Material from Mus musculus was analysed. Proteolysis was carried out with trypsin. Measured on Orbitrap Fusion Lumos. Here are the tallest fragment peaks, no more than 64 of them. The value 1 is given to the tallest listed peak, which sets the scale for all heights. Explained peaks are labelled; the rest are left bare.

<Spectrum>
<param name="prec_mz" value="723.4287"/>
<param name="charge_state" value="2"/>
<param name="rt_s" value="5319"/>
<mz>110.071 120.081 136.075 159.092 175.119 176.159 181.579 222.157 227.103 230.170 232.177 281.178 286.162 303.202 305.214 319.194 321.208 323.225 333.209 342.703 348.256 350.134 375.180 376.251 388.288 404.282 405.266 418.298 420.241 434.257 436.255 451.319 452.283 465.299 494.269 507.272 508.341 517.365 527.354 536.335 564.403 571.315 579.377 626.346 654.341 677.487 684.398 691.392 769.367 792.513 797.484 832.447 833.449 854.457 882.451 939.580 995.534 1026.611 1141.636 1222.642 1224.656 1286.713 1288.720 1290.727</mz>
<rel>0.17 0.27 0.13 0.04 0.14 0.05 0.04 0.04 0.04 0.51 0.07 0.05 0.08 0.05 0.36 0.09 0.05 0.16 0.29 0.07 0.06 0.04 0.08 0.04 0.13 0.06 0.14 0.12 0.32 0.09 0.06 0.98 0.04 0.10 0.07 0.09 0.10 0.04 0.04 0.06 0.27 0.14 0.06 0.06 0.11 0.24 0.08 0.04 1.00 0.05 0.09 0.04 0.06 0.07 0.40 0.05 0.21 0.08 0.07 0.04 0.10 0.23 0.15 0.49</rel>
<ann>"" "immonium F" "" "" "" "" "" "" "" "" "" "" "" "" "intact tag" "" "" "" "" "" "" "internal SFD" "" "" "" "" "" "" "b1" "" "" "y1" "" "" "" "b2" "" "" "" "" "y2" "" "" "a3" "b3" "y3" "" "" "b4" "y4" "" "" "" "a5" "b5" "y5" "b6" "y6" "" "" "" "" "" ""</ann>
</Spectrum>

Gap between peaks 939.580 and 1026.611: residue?
The gap comes to 87.031. The residue that fits is serine (S), residue mass 87.032.

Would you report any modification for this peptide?
Yes. Present: a TMTpro tag on the N-terminus and a TMTpro tag on K7.

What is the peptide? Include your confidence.
[TMTpro]-DSFDIIK[TMTpro]
ID confidence: 99%